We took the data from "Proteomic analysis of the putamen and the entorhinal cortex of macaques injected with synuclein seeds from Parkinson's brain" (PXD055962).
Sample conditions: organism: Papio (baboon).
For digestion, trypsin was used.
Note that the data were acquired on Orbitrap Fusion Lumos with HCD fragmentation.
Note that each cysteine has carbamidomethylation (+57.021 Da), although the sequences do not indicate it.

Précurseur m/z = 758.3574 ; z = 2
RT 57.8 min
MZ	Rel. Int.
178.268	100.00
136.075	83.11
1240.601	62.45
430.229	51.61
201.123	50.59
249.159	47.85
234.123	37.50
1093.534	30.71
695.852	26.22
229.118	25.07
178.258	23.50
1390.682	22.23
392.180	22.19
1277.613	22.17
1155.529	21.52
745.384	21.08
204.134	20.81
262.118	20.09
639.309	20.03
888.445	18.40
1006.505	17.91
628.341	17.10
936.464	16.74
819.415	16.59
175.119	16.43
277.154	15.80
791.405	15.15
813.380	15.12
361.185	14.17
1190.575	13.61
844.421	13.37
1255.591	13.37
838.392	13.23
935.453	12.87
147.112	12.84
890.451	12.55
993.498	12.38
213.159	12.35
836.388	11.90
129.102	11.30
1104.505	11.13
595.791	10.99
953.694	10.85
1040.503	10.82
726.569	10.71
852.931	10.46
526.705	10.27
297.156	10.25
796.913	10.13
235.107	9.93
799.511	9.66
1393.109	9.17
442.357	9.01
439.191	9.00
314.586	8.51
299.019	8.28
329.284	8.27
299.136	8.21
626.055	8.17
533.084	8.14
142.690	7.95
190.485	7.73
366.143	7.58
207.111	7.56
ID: NFVDNLYGYPEGK
Confidence in the match: 99%
Mods: none
Mass error: -2.6 ppm
Bonds covered: 7 of 12
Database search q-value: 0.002
Residues the ladder does not order: N1-F2, N5-L6, Y7-Y9, P10-E11
Assigned peaks:
* 129.102 = y1-H2O
* 136.075 = immonium Y
* 147.112 = y1
* 204.134 = y2
* 234.123 = a2
* 262.118 = b2
* 361.185 = b3
* 430.229 = y4
* 813.380 = y7
* 1040.503 = y9
* 1155.529 = y10